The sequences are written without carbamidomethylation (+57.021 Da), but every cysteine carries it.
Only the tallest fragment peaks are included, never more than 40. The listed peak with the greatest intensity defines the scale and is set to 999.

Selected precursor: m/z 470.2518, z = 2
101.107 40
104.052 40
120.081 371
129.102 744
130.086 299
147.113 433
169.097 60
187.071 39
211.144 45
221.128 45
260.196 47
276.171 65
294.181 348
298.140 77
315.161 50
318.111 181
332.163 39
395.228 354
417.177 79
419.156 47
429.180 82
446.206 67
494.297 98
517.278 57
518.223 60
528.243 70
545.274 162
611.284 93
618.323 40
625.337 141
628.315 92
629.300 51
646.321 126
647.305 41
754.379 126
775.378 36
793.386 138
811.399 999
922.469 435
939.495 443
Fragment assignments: [(811.399, "y7"), (129.102, "y1-H2O"), (939.495, "prec"), (147.113, "y1"), (120.081, "F immonium"), (395.228, "y3"), (294.181, "y2"), (130.086, "y1-NH3"), (318.111, "GEM internal"), (545.274, "b5"), (625.337, "y5"), (793.386, "b7"), (754.379, "y6"), (646.321, "b6"), (494.297, "y4"), (628.315, "b6-H2O"), (429.180, "b4-NH3"), (417.177, "GEMV internal"), (298.140, "b3-NH3"), (528.243, "b5-NH3"), (446.206, "b4"), (276.171, "y2-H2O"), (169.097, "b2-NH3"), (517.278, "a5"), (629.300, "b6-NH3"), (101.107, "a1"), (618.323, "a6"), (104.052, "M immonium"), (187.071, "GE internal"), (332.163, "MVT internal"), (775.378, "b7-H2O")]
Proposed peptides: {"KGEMVTFK": "99%"}
Elemental formula: C42H70N10O12S | Calculated monoisotopic mass: 938.4895 Da | Bonds covered: 7 of 7 | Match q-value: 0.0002 | Order not fixed by the main ion series: none

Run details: Proteolysis was carried out with trypsin. Instrument | Orbitrap Fusion Lumos.